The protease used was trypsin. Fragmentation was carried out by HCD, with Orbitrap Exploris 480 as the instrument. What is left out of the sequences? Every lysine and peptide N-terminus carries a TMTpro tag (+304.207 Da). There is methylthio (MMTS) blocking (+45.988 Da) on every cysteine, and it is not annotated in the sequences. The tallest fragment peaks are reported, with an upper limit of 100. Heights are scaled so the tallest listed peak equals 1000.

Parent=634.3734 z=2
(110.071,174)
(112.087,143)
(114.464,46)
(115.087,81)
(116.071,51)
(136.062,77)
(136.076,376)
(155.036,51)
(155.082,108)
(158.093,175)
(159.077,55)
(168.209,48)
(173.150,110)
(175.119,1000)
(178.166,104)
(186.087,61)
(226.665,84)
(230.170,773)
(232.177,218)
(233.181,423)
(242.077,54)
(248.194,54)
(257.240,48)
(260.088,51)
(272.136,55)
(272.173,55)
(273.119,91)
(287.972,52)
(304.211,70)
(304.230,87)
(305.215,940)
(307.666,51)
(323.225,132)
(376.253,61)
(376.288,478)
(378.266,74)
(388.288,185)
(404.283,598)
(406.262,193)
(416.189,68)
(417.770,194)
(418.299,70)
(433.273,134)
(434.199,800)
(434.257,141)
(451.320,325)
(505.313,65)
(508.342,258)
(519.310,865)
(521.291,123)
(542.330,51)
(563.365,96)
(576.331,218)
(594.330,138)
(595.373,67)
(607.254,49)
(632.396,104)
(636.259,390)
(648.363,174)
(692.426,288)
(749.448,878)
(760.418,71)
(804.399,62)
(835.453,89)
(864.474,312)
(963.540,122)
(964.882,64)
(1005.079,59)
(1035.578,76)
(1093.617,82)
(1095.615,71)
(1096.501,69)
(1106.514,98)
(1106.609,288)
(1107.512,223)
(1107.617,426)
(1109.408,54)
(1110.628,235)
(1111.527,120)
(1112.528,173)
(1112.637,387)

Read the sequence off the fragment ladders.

The neutral mass calculated from the precursor m/z 634.3734 and charge 2+ is 1266.732 Da.

The y ladder begins at 19.018 (water plus a proton) and is read from the C-terminus:
y1 451.320: +432.302 = K(+304.21)
y2 508.342: +57.022 = G
y3 595.373: +87.031 = S
y4 692.426: +97.053 = P
y5 749.448: +57.022 = G
y6 864.474: +115.026 = D
Step from the final y ion to the whole peptide (MH+): 403.27 = V with the terminal +304.21

From a start of one proton (1.007), the b ions read from the N-terminal end:
b1 404.283: +403.276 = V with the terminal +304.21
b2 519.310: +115.027 = D
b3 576.331: +57.021 = G
b5 760.418: +184.087 = a gap that may be P + S (this step gives no order)
Going from the last b ion to the whole peptide (MH+ minus water): 489.31 = a gap that may be G + K(+304.21) (this step gives no order)

We match the spectrum to VDGPSGK, calculated mass 1266.743 Da.

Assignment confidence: 0.99
Identified fragments:
m/z 305.22: intact tag
m/z 376.29: a1
m/z 404.28: b1
m/z 451.32: y1
m/z 508.34: y2
m/z 519.31: b2
m/z 576.33: b3
m/z 595.37: y3
m/z 692.43: y4
m/z 749.45: y5
m/z 760.42: b5
m/z 864.47: y6